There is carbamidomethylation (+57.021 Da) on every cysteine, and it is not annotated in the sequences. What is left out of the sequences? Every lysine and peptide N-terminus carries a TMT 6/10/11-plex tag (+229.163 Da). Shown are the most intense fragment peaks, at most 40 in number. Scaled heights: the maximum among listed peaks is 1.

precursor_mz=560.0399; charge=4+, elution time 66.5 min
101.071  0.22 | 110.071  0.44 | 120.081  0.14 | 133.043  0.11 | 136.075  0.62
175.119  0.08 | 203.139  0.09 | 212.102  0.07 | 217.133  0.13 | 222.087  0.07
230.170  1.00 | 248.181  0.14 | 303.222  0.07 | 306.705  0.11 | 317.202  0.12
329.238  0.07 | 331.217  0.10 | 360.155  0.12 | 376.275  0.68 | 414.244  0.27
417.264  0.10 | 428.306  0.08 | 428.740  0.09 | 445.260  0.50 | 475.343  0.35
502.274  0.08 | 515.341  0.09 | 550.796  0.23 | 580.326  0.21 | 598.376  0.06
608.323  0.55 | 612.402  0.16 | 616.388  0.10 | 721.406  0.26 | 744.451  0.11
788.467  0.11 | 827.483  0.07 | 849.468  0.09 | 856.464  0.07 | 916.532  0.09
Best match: SQYLQQCPFDEHVK 0.99
Mods: only the fixed ones
Molecular formula: C94[13C]8H155N23[15N]2O29S
Matched intensity: 78%
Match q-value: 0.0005
Protein: Albumin (ALB, P02769)
Measured neutral mass: 2236.130 Da
Termini: one end was not made by the enzyme
Order not fixed by the main ion series: Q6-C7, D10-E11
Peak identities:
101.071  0.22 "imm. Q" | 110.071  0.44 "imm. H" | 120.081  0.14 "imm. F" | 133.043  0.11 "imm. C(cam)" | 136.075  0.62 "imm. Y"
175.119  0.08 "?" | 203.139  0.09 "?" | 212.102  0.07 "?" | 217.133  0.13 "?" | 222.087  0.07 "?"
230.170  1.00 "whole tag" | 248.181  0.14 "?" | 303.222  0.07 "?" | 306.705  0.11 "y3 2+" | 317.202  0.12 "b1"
329.238  0.07 "?" | 331.217  0.10 "?" | 360.155  0.12 "PFD internal" | 376.275  0.68 "y1" | 414.244  0.27 "?"
417.264  0.10 "a2" | 428.306  0.08 "?" | 428.740  0.09 "y5 2+" | 445.260  0.50 "b2" | 475.343  0.35 "y2"
502.274  0.08 "y6 2+" | 515.341  0.09 "?" | 550.796  0.23 "y7 2+" | 580.326  0.21 "a3" | 598.376  0.06 "?"
608.323  0.55 "b3" | 612.402  0.16 "y3" | 616.388  0.10 "?" | 721.406  0.26 "b4" | 744.451  0.11 "?"
788.467  0.11 "?" | 827.483  0.07 "?" | 849.468  0.09 "b5" | 856.464  0.07 "y5" | 916.532  0.09 "?"

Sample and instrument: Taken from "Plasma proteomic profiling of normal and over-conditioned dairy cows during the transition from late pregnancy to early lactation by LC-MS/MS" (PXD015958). Sample origin: Bos taurus. Sample conditions: strain: Holstein; material: blood plasma. The digest was prepared with trypsin. Instrument used: Q Exactive Plus.